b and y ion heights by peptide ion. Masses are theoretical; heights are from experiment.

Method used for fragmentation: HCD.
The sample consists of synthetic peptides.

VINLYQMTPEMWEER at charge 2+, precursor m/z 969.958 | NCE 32
[175.119]=13 y1
[213.160]=27 b2
[304.162]=15 y2
[327.203]=100 b3
[433.204]=7 y3
[440.287]=23 b4
[603.350]=5 b5
[619.283]=10 y4
[731.409]=4 b6
[750.318]=14 y11++
[750.324]=14 y5
[862.449]=3 b7
[879.367]=2 y6
[976.419]=94 y7
[1077.467]=49 y8
[1208.507]=59 y9
[1336.566]=62 y10
[1499.629]=55 y11
[1612.713]=9 y12
[1726.756]=4 y13

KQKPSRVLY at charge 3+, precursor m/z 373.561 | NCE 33
[182.081]=73 y1
[257.161]=8 b2
[295.165]=6 y2
[363.224]=10 b6++
[367.713]=7 y6++
[412.759]=5 b7++
[431.761]=3 y7++
[469.301]=10 b8++
[550.335]=9 y4
[637.367]=30 y5
[734.420]=100 y6
[862.515]=2 y7

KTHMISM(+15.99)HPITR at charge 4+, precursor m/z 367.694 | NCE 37
[175.119]=27 y1
[243.655]=23 y4++
[276.167]=29 y2
[312.185]=12 y5++
[367.209]=5 b3
[389.251]=43 y3
[423.204]=1 b7++
[429.219]=2 y7++
[486.303]=100 y4
[498.249]=1 b4
[623.362]=11 y5
[857.430]=1 y7